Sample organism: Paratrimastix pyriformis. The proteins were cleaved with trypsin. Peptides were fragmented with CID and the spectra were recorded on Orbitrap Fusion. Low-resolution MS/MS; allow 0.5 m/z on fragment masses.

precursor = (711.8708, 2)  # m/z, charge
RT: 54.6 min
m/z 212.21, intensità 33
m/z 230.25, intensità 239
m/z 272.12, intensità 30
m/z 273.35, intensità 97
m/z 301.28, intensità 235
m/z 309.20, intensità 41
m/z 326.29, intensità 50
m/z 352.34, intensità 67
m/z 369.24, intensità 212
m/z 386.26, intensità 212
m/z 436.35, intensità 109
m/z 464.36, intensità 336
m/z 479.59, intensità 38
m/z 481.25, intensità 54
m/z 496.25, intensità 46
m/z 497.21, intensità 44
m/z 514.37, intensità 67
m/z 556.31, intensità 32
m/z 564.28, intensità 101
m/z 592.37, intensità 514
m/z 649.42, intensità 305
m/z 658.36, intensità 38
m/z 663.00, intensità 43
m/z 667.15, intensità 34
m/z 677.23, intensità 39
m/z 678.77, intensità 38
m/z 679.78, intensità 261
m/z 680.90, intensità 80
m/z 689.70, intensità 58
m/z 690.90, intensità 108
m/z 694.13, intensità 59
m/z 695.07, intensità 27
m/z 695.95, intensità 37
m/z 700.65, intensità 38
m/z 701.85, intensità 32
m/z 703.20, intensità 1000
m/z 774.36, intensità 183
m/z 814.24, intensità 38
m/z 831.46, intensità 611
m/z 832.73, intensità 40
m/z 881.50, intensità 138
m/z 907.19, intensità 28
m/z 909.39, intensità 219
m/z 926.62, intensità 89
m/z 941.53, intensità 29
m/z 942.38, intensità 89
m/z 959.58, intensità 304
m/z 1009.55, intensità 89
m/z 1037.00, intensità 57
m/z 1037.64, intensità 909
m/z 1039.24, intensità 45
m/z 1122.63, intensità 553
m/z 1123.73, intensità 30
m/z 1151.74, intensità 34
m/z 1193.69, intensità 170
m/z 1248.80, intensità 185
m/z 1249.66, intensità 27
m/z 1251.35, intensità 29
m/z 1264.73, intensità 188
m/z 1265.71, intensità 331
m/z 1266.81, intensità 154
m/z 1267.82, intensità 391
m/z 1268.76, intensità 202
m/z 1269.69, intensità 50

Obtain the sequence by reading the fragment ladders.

Neutral precursor mass: 1421.727 Da, from m/z 711.8708 at charge 2+.

y series, C-terminal residue first, counted from water plus a proton (19.018):
y 386.26: +367.24 = a gap, not read here
y 514.37: +128.11 = Q
y 774.36: +259.99 = a gap that may be E + M, or F + L/I, or L/I + M(+15.99), or P + Y (this step gives no order)
y 831.46: +57.10 = G
y 959.58: +128.12 = Q
y 1122.63: +163.05 = Y
MH+ minus the last y ion: 300.10 = A with the terminal +229.16

From the N-terminus, the b series, with one proton (1.007) as its origin:
b1 301.28: +300.27 = A with the terminal +229.16
b2 464.36: +163.08 = Y
b3 592.37: +128.01 = Q
b4 649.42: +57.05 = G
b6 909.39: +259.97 = a gap that may be E + M, or F + L/I, or L/I + M(+15.99), or P + Y (this step gives no order)
b7 1037.64: +128.25 = Q
b9 1248.80: +211.16 = a gap that may be N + P (this step gives no order)
Last b -> MH+ - H2O (whole peptide): 155.92 = R

Together the steps give (tmt)-AYQG<gap 259.97>Q<gap 211.16>R, with each open stretch written as its mass.

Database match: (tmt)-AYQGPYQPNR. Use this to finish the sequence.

259.97: PY, 260.116 by calculation
211.16: PN, 211.096 by calculation
Total: 1421.725 Da calculated, 1421.727 Da from the precursor.

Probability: 0.99
Peak annotations: y(2)-NH3 272.12, a(1) 273.35, b(1) 301.28, y(3)-NH3 369.24, y(3) 386.26, a(2) 436.35, b(2) 464.36, y(4)-H2O 496.25, y(4) 514.37, a(3) 564.28, b(3) 592.37, b(4) 649.42, precursor-H2O++ 703.20, y(6) 774.36, y(7) 831.46, a(6) 881.50, b(6) 909.39, y(8)-H2O 941.53, y(8) 959.58, a(7) 1009.55, b(7) 1037.64, y(9) 1122.63, y(9) 13C 1123.73, b(9) 1248.80, b(9) 13C 1249.66